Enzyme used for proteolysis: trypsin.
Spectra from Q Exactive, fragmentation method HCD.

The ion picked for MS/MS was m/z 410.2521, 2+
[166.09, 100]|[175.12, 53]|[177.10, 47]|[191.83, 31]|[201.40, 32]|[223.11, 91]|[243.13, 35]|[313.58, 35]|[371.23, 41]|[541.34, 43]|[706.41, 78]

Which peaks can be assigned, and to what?
ion	m/z
y1	166.09
y2	223.11
y6	706.41
b3	371.23
internal EL	243.13

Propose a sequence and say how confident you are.
LKELLGF
Certainty: high, 99%

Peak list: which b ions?
b3.